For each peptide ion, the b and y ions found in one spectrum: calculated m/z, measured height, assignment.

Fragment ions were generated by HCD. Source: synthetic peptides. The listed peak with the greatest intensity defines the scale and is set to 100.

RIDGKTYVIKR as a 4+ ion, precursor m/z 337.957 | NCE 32
175.119 ... 100% "y1"
208.653 ... 4% "y3++"
270.192 ... 18% "b2"
303.214 ... 77% "y2"
322.203 ... 9% "y8+++"
336.195 ... 11% "b6++"
339.719 ... 6% "y5++"
385.219 ... 62% "b3"
390.242 ... 10% "y6++"
416.298 ... 83% "y3"
417.727 ... 7% "b7++"
442.241 ... 12% "b4"
515.366 ... 48% "y4"
570.336 ... 18% "b5"
671.383 ... 10% "b6"
678.430 ... 10% "y5"
779.477 ... 10% "y6"

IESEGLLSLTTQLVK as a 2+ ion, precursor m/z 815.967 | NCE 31
147.113 ... 11% "y1"
243.134 ... 59% "b2"
246.181 ... 10% "y2"
330.166 ... 19% "b3"
359.265 ... 11% "y3"
459.209 ... 3% "b4"
487.324 ... 10% "y4"
516.230 ... 17% "b5"
588.372 ... 18% "y5"
629.314 ... 14% "b6"
689.419 ... 33% "y6"
742.398 ... 3% "b7"
802.503 ... 28% "y7"
829.430 ... 2% "b8"
889.535 ... 100% "y8"
1002.619 ... 80% "y9"
1115.703 ... 13% "y10"
1172.725 ... 36% "y11"
1301.767 ... 9% "y12"
1388.800 ... 32% "y13"
1517.842 ... 4% "y14"

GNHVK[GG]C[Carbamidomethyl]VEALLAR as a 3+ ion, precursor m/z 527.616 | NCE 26
175.119 ... 5% "y1"
246.156 ... 15% "y2"
309.131 ... 11% "b3"
325.672 ... 9% "b5++"
359.240 ... 32% "y3"
405.687 ... 24% "b6++"
408.199 ... 15% "b4"
455.222 ... 49% "b7++"
466.255 ... 7% "y8++"
472.324 ... 46% "y4"
519.743 ... 34% "b8++"
543.361 ... 94% "y5"
555.261 ... 26% "b9++"
587.324 ... 10% "y9++"
611.803 ... 14% "b10++"
636.858 ... 8% "y10++"
650.337 ... 13% "b5"
668.346 ... 6% "b11++"
672.404 ... 100% "y6"
705.388 ... 8% "y11++"
771.472 ... 19% "y7"
810.368 ... 9% "b6"
909.436 ... 5% "b7"
931.503 ... 10% "y8"

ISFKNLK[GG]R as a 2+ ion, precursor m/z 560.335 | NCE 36
175.119 ... 23% "y1"
201.123 ... 12% "b2"
386.743 ... 27% "y5++"
417.257 ... 14% "y2"
460.277 ... 17% "y6++"
476.287 ... 2% "b4"
503.793 ... 35% "y7++"
530.341 ... 23% "y3"
590.330 ... 3% "b5"
644.384 ... 100% "y4"
772.479 ... 51% "y5"
919.547 ... 31% "y6"
1006.579 ... 29% "y7"

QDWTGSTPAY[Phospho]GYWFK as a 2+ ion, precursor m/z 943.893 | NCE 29
147.113 ... 5% "y1"
244.093 ... 23% "b2"
294.181 ... 6% "y2"
430.172 ... 17% "b3"
480.261 ... 7% "y3"
531.220 ... 4% "b4"
556.236 ... 5% "y8++"
700.345 ... 8% "y5"
1111.465 ... 100% "y8"
1212.513 ... 28% "y9"
1299.545 ... 17% "y10"
1356.566 ... 46% "y11"
1457.614 ... 26% "y12"

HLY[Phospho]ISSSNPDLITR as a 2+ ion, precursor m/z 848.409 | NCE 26
175.119 ... 10% "y1"
251.150 ... 100% "b2"
276.167 ... 14% "y2"
389.251 ... 9% "y3"
494.180 ... 68% "b3"
502.335 ... 44% "y4"
607.264 ... 40% "b4"
694.296 ... 8% "b5"
714.414 ... 40% "y6"
779.879 ... 13% "y13++"
781.328 ... 2% "b6"
828.457 ... 13% "y7"
868.360 ... 6% "b7"
915.489 ... 15% "y8"
982.403 ... 23% "b8"
1002.521 ... 25% "y9"
1089.553 ... 59% "y10"
1194.483 ... 17% "b10"
1202.638 ... 50% "y11"
1307.567 ... 4% "b11"
1420.651 ... 9% "b12"
1445.667 ... 89% "y12"
1558.751 ... 11% "y13"

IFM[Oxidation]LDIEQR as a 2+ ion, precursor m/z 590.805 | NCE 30
175.119 ... 7% "y1"
261.160 ... 31% "b2"
303.178 ... 21% "y2"
408.195 ... 31% "b3"
432.220 ... 19% "y3"
460.729 ... 23% "y7++"
521.279 ... 2% "b4"
534.263 ... 45% "y8++"
545.304 ... 31% "y4"
636.306 ... 7% "b5"
660.331 ... 63% "y5"
749.390 ... 1% "b6"
773.415 ... 100% "y6"
920.451 ... 89% "y7"
1067.519 ... 20% "y8"

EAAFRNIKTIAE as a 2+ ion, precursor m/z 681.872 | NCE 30
148.060 ... 17% "y1"
201.087 ... 21% "b2"
219.098 ... 51% "y2"
272.124 ... 8% "b3"
332.182 ... 12% "y3"
433.229 ... 11% "y4"
465.761 ... 11% "b8++"
472.780 ... 3% "y8++"
516.285 ... 100% "b9++"
546.314 ... 3% "y9++"
561.324 ... 14% "y5"
572.827 ... 43% "b10++"
575.294 ... 6% "b5"
581.833 ... 6% "y10++"
608.346 ... 26% "b11++"
617.351 ... 21% "y11++"
689.337 ... 9% "b6"
802.421 ... 41% "b7"
930.516 ... 52% "b8"
944.552 ... 9% "y8"
1031.563 ... 14% "b9"
1091.621 ... 3% "y9"
1144.647 ... 6% "b10"
1162.658 ... 3% "y10"